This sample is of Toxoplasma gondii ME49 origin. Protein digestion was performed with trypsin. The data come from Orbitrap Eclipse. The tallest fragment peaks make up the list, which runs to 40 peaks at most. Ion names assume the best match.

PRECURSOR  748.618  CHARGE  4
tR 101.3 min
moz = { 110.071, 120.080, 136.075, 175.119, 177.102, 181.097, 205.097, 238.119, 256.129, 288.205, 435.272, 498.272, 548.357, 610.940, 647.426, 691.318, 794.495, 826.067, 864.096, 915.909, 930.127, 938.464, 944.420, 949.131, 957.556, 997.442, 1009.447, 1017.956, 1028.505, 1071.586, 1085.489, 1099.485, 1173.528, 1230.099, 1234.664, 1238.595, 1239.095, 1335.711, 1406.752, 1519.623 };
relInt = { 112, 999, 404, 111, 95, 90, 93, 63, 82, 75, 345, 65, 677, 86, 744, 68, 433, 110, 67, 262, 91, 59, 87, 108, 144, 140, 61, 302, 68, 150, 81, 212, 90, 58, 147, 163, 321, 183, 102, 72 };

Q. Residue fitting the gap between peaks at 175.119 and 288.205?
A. The observed gap, 113.086, agrees with the residue mass of leucine or isoleucine (L/I), 113.084.

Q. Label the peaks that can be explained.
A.
175.119  y1 +R
288.205  y2 +I
435.272  y3 +F
548.357  y4 +L
647.426  y5 +V
794.495  y6 +F
957.556  y7 +Y
1234.664  y9 +YN
1335.711  y10 +T
1406.752  y11 +A
1028.505  y16^2
1238.595  y20^2
826.067  y20^3
205.097  b2 +FG
1017.956  b18^2
1099.485  b19^2 +Y
938.464  y15-NH3^2
498.272  b5-H2O
1009.447  b18-NH3^2
177.102  a2
238.119  internal-GPT-H2O
256.129  internal-GPT
110.071  imm H
120.080  imm F
136.075  imm Y
1239.095  y20^2 13C

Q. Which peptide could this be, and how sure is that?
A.
* FGPTLPDHAYYGEHATYNYFVLFIR (99%)

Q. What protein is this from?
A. Uncharacterized protein (TGME49_282180, A0A125YV77), residues 53 to 77.

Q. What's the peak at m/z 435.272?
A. The m/z 435.272 peak is y3, meaning the last 3 residues (FIR), charge 1+.

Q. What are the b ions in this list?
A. b2, b18 and b19.